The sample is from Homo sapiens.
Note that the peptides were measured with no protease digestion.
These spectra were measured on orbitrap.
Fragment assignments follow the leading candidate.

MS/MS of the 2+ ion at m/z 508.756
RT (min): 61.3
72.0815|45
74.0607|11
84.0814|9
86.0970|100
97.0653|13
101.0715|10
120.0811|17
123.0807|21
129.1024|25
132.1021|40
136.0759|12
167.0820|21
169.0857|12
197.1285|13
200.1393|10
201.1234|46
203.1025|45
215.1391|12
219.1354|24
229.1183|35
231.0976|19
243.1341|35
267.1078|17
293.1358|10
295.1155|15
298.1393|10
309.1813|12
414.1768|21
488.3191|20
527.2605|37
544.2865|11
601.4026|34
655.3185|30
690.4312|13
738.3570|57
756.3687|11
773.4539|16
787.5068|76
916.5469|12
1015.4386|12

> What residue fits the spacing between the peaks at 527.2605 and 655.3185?
The gap is 128.0580, which matches glutamine (Q), residue mass 128.0586.

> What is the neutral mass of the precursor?
1015.497 Da = 2 × (m/z − 1.00728).

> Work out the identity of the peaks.
132.10,y(1)
267.11,b(2)
414.18,b(3)
527.26,b(4)
655.32,b(5)
756.37,b(6)
243.13,y(2)-18
738.36,b(6)-18
74.06,imm. T
86.10,imm. L/I
101.07,imm. Q
120.08,imm. F

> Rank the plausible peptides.
#1 HEFLQTEI (secure)
Further peaks fit a co-eluting peptide: VESVLVRTI [z=2] - b(2) 229.12, y(4) 488.32, y(5) 601.40, y(7) 787.51, y(8) 916.55